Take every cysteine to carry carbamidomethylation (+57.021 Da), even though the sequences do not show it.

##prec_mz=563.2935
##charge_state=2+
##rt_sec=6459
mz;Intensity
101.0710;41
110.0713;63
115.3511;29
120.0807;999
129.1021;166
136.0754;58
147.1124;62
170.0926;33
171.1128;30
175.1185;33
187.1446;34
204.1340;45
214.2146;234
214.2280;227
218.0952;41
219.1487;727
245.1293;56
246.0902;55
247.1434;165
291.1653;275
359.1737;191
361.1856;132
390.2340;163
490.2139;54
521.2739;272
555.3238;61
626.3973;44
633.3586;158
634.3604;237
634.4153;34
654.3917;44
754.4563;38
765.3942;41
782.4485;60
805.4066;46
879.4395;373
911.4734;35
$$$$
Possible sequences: {"FVNMIMVSGK": 0.75, "FVNMLMVSGK": 0.25}
The sequence fits with Ile and with Leu.
Fragment matches, taking the likeliest candidate: 120.0807 [imm. F]; 129.1021 [y1-H2O+]; 147.1124 [y1+]; 204.1340 [y2+]; 218.0952 [internal NM-CO]; 219.1487 [a2+]; 245.1293 [internal MI]; 246.0902 [internal NM]; 247.1434 [b2+]; 291.1653 [y3+]; 359.1737 [internal NMI]; 361.1856 [b3+]; 390.2340 [y4+]; 490.2139 [internal NMIM]; 521.2739 [y5+]; 634.3604 [y6+]; 765.3942 [y7+]; 879.4395 [y8+]

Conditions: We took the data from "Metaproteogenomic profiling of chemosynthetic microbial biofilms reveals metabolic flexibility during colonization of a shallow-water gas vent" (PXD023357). Experimental condition: organism: microbial mat metagenome (Epsilon- and Gammaproteobacteria); material: filamentous microbial biofilm; setting: shallow-water marine gas vent, about 3 m depth; extract: total protein, Laemmli buffer and urea, in-gel trypsin digest; method: label-free nanoLC-MS/MS, C18, Q Exactive HF, data-dependent acquisition. Peptides were produced with trypsin as the protease.